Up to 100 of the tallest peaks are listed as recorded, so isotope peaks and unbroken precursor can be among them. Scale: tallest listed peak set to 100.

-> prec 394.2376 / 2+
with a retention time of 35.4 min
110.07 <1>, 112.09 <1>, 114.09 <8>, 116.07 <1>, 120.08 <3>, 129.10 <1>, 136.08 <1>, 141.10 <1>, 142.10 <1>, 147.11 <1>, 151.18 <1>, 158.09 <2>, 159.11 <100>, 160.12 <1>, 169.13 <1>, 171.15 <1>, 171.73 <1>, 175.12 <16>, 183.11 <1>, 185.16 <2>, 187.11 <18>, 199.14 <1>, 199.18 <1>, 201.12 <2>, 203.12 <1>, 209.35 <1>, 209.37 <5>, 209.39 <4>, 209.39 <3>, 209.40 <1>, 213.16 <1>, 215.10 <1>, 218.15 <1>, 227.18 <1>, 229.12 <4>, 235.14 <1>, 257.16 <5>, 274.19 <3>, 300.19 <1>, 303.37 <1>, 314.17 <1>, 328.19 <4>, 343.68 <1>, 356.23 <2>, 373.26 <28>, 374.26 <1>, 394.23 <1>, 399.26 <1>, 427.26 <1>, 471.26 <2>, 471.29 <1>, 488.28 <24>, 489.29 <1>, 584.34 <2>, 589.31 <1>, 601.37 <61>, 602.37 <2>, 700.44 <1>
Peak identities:
112.09 R-NH3 immonium
158.09 y1-NH3
159.11 a2
160.12 a2 isotope
175.12 y1
185.16 int(VL-CO)
187.11 b2
213.16 int(VL)
215.10 int(VD)
257.16 y2-NH3
274.19 y2
300.19 b3
314.17 int(VDV)
328.19 int(LVD)
399.26 b4
427.26 int(VLVD)
471.26 y4-NH3
488.28 y4
489.29 y4 isotope
584.34 y5-NH3
601.37 y5
602.37 y5 isotope
700.44 y6
Putative IDs:
* SVLVDVR	about even
* SVLDVVR	about even
* LSVDVVR	less likely
Measured neutral mass: 786.461 Da

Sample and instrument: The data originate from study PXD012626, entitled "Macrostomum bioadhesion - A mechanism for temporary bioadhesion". Biological source: Macrostomum lignano. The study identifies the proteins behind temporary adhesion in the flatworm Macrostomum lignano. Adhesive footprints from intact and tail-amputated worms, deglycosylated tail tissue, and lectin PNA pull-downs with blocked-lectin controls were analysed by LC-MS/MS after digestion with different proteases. The digest was prepared with trypsin. Fragmentation: HCD; instrument: Q Exactive.